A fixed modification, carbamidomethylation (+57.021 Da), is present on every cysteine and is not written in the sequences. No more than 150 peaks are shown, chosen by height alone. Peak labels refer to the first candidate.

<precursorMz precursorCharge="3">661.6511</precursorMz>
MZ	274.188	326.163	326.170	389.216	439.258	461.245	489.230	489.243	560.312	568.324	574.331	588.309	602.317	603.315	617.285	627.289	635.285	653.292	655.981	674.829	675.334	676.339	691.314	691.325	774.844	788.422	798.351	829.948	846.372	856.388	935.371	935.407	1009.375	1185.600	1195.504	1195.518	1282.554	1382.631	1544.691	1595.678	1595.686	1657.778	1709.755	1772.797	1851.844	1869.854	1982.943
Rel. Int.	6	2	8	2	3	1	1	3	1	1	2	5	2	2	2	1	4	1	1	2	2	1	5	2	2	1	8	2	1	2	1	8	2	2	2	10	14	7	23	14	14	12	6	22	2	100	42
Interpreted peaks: 1869.854 (y15) | 1982.943 (precursor) | 1544.691 (y12) | 1772.797 (y14) | 1282.554 (y10) | 1657.778 (y13) | 1195.518 (y9) | 935.407 (y7) | 798.351 (y6) | 326.170 (b3) | 274.188 (y2) | 1709.755 (b14) | 588.309 (internal PDIYV) | 691.314 (y11(2+)) | 635.285 (y5) | 439.258 (b4) | 389.216 (y3) | 1851.844 (y15-18) | 1185.600 (b10) | 602.317 (b5) | 674.829 (b11(2+)) | 675.334 (internal PDIYVS) | 676.339 (internal PDIYVS+i) | 788.422 (b7) | 846.372 (b14-18(2+)) | 655.981 (precursor-17(3+))
First choice: IPDIYVSPYHYMDDVR 99%
Modified residues: none
Calculated monoisotopic mass: 1981.9244 Da
Intensity explained: 82%
Cleavages seen: 12 of 15
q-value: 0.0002
Observed mass: 1981.931 Da

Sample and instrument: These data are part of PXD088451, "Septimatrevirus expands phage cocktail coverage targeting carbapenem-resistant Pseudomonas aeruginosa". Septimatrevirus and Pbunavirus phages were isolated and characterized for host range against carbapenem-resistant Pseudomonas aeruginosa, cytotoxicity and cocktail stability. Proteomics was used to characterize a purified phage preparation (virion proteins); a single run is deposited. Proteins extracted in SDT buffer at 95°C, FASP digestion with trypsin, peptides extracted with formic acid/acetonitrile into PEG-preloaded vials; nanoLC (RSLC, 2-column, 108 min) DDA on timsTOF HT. Digestion was done with trypsin. MS instrument: timsTOF HT.